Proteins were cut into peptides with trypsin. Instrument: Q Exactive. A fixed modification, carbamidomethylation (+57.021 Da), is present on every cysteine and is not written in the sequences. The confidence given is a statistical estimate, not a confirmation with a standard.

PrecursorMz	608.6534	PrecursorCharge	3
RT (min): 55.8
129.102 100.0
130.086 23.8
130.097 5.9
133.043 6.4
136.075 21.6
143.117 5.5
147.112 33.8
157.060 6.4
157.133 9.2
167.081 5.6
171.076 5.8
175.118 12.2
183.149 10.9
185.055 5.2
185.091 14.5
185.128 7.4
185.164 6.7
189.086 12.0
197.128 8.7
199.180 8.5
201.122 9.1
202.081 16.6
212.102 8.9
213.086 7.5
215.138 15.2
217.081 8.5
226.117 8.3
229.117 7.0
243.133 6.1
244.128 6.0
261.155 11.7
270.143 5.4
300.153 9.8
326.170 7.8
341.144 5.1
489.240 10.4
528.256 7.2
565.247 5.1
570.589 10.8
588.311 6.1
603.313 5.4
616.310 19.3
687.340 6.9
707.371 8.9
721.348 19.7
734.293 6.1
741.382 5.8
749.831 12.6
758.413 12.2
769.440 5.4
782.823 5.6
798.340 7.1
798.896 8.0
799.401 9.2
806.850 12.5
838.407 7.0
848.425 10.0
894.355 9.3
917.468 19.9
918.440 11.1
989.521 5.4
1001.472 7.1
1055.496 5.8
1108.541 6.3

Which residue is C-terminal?
K = lysine.

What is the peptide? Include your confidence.
KVDLALEHCGLVNNNK
Estimated confidence: 0.99
Other contenders: none found

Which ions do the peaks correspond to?
129.102: y1-H2O, 130.086: y1-NH3, 133.043: C(cam) immonium, 147.112: y1, 244.128: y2-NH3, 261.155: y2, 300.153: int. DLA, 326.170: b3-NH3, 489.240: y4, 528.256: y9++, 588.311: y5, 741.382: y13++, 758.413: y7, 769.440: b7, 798.896: y14++, 799.401: y14++ M+1, 848.425: y15++, 918.440: y8, 1055.496: y9

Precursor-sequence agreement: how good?
Error +1.3 ppm vs. calculated m/z 608.6526.

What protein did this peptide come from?
1-phosphatidylinositol 4,5-bisphosphate phosphodiesterase (PLCB3, A0A671Z1H4), residues 194 to 209.

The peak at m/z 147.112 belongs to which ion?
What appears at m/z 147.112 is y1, namely the last residue (K), charge 1+.